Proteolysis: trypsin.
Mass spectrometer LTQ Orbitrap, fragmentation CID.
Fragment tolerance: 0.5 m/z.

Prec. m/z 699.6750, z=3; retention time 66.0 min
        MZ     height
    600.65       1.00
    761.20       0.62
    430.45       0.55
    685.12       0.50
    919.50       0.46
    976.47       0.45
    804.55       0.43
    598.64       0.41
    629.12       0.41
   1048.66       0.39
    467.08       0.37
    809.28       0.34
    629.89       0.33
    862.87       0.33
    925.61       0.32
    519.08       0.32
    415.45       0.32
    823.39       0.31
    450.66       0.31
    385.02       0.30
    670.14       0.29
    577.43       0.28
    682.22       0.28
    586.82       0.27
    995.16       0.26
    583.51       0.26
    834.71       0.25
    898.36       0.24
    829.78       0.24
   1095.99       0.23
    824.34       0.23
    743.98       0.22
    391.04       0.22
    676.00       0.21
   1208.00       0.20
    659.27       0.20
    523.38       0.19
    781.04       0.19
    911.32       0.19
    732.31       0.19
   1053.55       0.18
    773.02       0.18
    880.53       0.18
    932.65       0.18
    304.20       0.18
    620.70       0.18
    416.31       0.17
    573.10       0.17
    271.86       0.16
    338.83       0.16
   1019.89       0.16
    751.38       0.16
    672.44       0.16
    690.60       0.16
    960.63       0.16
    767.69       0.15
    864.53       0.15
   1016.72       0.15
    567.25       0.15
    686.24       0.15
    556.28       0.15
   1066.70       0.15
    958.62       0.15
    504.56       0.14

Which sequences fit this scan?
* C[Carbamidomethyl]AGFC[Carbamidomethyl]NMGPGIQNLFGLLK [firm, 99%]

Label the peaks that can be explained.
mz,ion
430.45,y4
467.08,y8++
523.38,y9++
577.43,y5
583.51,b11++
600.65,y11++
629.12,y12++
672.44,y6-H2O
690.60,y6
751.38,y14++
761.20,b14++
804.55,y7
834.71,b15++
862.87,b16++
898.36,b8
919.50,b17++
932.65,y8